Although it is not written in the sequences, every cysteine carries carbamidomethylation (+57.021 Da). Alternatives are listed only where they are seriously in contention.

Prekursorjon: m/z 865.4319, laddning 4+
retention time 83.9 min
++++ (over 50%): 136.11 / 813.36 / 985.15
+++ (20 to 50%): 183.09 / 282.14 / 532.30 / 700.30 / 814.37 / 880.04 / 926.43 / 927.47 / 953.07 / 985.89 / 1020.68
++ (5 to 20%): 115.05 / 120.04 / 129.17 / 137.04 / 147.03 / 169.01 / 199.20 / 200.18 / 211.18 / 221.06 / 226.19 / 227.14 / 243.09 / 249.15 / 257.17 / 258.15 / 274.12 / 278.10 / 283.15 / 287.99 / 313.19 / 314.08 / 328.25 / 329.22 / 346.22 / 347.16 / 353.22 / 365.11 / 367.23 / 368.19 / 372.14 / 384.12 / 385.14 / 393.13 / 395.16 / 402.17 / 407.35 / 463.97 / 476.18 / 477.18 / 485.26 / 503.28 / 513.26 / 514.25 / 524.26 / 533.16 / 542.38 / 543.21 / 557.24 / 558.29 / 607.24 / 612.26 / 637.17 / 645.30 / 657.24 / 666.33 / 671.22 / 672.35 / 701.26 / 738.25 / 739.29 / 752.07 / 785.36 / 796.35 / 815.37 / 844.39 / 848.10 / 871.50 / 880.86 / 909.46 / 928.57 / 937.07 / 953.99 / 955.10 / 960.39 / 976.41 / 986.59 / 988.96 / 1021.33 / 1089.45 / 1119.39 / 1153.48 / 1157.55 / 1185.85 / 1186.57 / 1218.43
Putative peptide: AANKFPAIIYGGSEAPIAIELDHDQVMNM[+15.9949]QAK, 50% or AANKFPAIIYGGSEAPIAIELDHDQVM[+15.9949]NMQAK, 50%
Positional isomers that this scan does not fully resolve.
Matched peaks for the leading candidate:
115.05,a2
120.04,Imm-F
136.11,Imm-Y
147.03,y1
257.17,b3
346.22,y3
367.23,b4-H2O
385.14,b4
407.35,b8^2+
463.97,b9^2+
476.18,y4-NH3
514.25,b5-H2O
532.30,b5
533.16,b5 isotope
607.24,y5
612.26,b6-NH3
657.24,y17^3+
700.30,b7
701.26,b7 isotope
738.25,y6
785.36,a8 or b16-H2O^2+
796.35,b8-NH3
813.36,b8
814.37,b8 isotope
844.39,y14^2+
880.04,y15^2+
909.46,b9-NH3
926.43,b9
927.47,b9 isotope
985.15,y17^2+
1020.68,y18^2+
1089.45,b10
1186.57,b12-NH3

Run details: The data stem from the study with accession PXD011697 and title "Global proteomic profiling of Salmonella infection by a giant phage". The sample material stems from Salmonella phage SPN3US. Sample conditions: material: cells; medium: M9CA medium with glucose. Proteins were proteolysed with trypsin. Mass spectrometer: Orbitrap Fusion Lumos. MS2 resolution: low (0.5 m/z tolerance).